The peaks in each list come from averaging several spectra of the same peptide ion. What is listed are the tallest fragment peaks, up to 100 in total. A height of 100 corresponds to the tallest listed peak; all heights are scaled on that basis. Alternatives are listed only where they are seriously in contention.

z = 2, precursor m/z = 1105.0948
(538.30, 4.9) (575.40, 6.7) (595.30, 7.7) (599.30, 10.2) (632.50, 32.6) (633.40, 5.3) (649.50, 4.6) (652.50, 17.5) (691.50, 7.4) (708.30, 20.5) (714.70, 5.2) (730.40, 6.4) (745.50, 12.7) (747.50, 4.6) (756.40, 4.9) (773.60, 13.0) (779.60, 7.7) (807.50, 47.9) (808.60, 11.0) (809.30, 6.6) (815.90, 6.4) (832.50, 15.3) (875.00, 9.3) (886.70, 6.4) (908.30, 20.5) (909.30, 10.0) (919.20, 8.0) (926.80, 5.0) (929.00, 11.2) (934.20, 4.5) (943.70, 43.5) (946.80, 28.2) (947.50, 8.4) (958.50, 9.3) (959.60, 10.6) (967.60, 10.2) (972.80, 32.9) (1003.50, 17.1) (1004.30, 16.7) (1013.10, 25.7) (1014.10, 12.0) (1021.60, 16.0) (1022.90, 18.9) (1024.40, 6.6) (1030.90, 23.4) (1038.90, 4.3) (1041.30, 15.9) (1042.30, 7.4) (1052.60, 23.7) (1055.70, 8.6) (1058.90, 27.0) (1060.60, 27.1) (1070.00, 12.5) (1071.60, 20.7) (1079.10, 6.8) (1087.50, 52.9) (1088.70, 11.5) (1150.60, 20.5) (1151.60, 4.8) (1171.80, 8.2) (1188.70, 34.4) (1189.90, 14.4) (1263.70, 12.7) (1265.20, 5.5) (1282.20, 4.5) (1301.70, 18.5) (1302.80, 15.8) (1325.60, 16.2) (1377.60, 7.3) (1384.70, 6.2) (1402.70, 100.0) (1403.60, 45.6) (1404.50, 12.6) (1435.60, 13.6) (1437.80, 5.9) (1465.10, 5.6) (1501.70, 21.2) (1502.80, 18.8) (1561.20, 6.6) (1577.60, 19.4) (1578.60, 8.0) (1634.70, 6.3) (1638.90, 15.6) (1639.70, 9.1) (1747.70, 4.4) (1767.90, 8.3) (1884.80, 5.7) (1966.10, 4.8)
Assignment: ALGISEHVTLELNSIGSLEAR
P(correct): 99%
Could also be: -
Mods: none
Chemical formula: C95H161N27O33
Matched intensity: 46%
Species: Escherichia coli
Residues the ladder does not order: A1-L2, G3-S5, S17-R21
Assignments:
575.40,y5
632.50,y6 or b12 2+
708.30,b7
745.50,y7
779.60,a8
807.50,b8
808.60,b8 13C
832.50,y8
908.30,b9
909.30,b9 13C
1003.50,b10-H2O
1013.10,y19 2+
1021.60,b10
1150.60,b11
1151.60,b11 13C
1188.70,y11
1263.70,b12
1301.70,y12
1302.80,y12 13C
1377.60,b13
1384.70,y13-H2O
1402.70,y13
1403.60,y13 13C
1501.70,y14
1502.80,y14 13C
1577.60,b15
1578.60,b15 13C
1634.70,b16
1638.90,y15
1767.90,y16

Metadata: This one is from Escherichia coli. Ion dissociation was performed by CID. Low-resolution MS/MS; allow 0.5 m/z on fragment masses.